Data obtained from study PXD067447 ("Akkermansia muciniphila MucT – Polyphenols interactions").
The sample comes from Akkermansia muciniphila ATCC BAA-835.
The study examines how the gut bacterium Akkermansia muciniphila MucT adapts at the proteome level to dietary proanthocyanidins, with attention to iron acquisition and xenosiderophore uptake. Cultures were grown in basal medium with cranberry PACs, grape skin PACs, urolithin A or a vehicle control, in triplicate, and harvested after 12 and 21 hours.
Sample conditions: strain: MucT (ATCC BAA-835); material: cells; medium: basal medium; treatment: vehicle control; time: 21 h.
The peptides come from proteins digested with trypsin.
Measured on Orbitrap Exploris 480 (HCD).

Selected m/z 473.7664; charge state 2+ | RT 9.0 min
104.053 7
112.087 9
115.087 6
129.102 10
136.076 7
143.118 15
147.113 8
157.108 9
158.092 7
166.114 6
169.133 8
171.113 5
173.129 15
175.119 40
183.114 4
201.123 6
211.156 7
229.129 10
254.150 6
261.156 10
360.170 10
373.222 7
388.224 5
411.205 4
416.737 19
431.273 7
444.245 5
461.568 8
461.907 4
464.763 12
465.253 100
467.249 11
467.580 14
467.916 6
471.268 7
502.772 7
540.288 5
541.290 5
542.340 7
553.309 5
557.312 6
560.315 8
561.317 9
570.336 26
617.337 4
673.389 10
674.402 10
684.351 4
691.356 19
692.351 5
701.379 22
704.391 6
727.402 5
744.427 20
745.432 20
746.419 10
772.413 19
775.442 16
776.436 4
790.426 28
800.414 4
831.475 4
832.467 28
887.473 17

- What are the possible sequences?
  RVGSAVMAR 0.99

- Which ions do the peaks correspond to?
  175.12: y1; 691.36: y7; 790.43: y8; 471.27: b5; 570.34: b6; 701.38: b7; 772.41: b8; 157.11: y1-H2O; 158.09: y1-NH3; 229.13: y2-NH3; 360.17: y3-NH3; 553.31: b6-NH3; 684.35: b7-NH3; 542.34: a6; 464.76: precursor-H2O^2; 465.25: precursor-NH3^2; 143.12: internal-AV-CO; 171.11: internal-AV; 104.05: immonium M; 112.09: immonium R-NH3

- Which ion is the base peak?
  The peak at m/z 465.253 comes from precursor-NH3^2, that is, the whole peptide after loss of ammonia.

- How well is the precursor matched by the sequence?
  That is an error of +0.5 ppm, since the calculated m/z is 473.7662.